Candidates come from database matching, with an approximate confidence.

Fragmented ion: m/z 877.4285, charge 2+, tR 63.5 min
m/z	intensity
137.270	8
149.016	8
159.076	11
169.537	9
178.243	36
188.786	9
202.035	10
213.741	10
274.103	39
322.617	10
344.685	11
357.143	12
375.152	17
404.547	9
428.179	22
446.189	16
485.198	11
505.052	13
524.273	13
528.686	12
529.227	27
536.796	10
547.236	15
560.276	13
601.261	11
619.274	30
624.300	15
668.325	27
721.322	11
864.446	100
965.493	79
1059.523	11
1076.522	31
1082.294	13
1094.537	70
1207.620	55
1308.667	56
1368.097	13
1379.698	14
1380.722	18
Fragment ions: 524.273 is y4; 668.325 is y6 +GS; 864.446 is y8 +PV; 965.493 is y9 +T; 1094.537 is y10 +E; 1207.620 is y11 +I; 1308.667 is y12 +T; 1379.698 is y13 +A; 159.076 is b2 +TG; 274.103 is b3 +D; 375.152 is b4 +T; 446.189 is b5 +A; 547.236 is b6 +T; 1076.522 is y10-H2O; 357.143 is b4-H2O; 428.179 is b5-H2O; 529.227 is b6-H2O; 619.274 is internal PVGSYD
Candidate peptides: {"TGDTATIETPVGSYDVK": "almost certain"}
Mods: none
Molecular formula: C75H120N18O30
Calculated monoisotopic mass: 1752.8418 Da
Precursor mass error: +0.4 ppm
Matched intensity: 70%
Backbone bonds with an ion: 10 of 16
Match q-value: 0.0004
Protein's organism: Streptococcus pneumoniae

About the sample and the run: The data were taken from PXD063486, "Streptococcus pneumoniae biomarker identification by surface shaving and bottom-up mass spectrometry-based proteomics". Organism of origin: Streptococcus pneumoniae. Conditions of this sample: strain: CCUG 17113; material: intact cells (surface-shaved peptides); medium: Columbia agar with 5% horse blood; time: 18 h (stationary phase); extract: trypsin surface shaving; method: Orbitrap Fusion Lumos, DDA. Proteins were cut into peptides with trypsin.